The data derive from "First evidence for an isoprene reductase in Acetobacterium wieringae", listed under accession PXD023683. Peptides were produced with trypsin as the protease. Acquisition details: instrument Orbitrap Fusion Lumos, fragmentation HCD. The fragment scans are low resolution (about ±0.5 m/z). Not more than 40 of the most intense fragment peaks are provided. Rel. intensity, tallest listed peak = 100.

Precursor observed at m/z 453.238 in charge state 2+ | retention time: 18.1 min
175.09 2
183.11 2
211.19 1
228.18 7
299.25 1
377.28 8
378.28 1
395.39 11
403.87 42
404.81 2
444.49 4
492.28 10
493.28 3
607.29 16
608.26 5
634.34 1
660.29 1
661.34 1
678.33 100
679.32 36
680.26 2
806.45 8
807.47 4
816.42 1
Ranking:
1. VKADDTTR: near certain
Modifications: none
Matched intensity: 92%
Bond coverage: 5 of 7
Measured neutral mass: 904.461 Da
Peak annotations:
175.09 2 unassigned
183.11 2 unassigned
211.19 1 b2-NH3
228.18 7 b2
299.25 1 b3
377.28 8 y3
378.28 1 y3+i
395.39 11 unassigned
403.87 42 y7(2+)
404.81 2 unassigned
444.49 4 p-H2O(2+)
492.28 10 y4
493.28 3 y4+i
607.29 16 y5
608.26 5 y5+i
634.34 1 unassigned
660.29 1 y6-H2O
661.34 1 unassigned
678.33 100 y6
679.32 36 y6+i
680.26 2 unassigned
806.45 8 y7
807.47 4 y7+i
816.42 1 unassigned